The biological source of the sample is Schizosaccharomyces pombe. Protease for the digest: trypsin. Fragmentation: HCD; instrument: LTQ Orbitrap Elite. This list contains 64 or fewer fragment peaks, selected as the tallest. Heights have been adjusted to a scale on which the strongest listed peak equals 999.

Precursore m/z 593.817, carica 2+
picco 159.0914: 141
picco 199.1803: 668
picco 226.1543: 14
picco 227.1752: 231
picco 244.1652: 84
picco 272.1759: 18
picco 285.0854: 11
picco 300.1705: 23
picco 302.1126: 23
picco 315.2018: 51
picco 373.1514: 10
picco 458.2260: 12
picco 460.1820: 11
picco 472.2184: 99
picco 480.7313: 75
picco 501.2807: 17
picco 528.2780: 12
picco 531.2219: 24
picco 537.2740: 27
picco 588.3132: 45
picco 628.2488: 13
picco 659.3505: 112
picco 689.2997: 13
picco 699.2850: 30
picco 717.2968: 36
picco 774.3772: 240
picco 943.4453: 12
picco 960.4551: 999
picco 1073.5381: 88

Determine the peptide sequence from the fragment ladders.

From precursor m/z 593.817 and charge 2+, the neutral mass comes to 1185.619 Da.

Stepping through the y ions from the C-terminus, beginning from water plus a proton (19.018):
y2 244.1652: +225.1474 = a gap that may be K + P (this step gives no order)
y3 315.2018: +71.0366 = A
y4 501.2807: +186.0789 = W
y5 588.3132: +87.0325 = S
y6 659.3505: +71.0373 = A
y7 774.3772: +115.0267 = D
y8 960.4551: +186.0779 = W
y9 1073.5381: +113.0830 = L/I
Taking the last y ion from MH+ leaves 113.09 = L/I

From the N-terminus, the b series, with one proton (1.007) as its origin:
b2 227.1752: +226.1679 = a gap consistent with L/I + L/I
b4 528.2780: +301.1028 = a gap that may be D + W (this step gives no order)

Reading, N- to C-terminus: LLWDASWA{225.1474} (unresolved stretches are given as masses). Any L could be I.

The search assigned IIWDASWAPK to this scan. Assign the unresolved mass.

PK weighs 225.148, for the gap of 225.1474.
Its calculated mass is 1185.618 Da, and the precursor gives 1185.619.

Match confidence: 99%
Assigned peaks:
244.1652  y2
315.2018  y3
501.2807  y4
588.3132  y5
659.3505  y6
774.3772  y7
960.4551  y8
480.7313  y8++
1073.5381  y9
537.2740  y9++
227.1752  b2
528.2780  b4
226.1543  y2-H2O
472.2184  y8-NH3++
199.1803  a2
272.1759  int. IW-CO
300.1705  int. IW
302.1126  int. WD
373.1514  int. WDA
460.1820  int. WDAS
159.0914  immonium W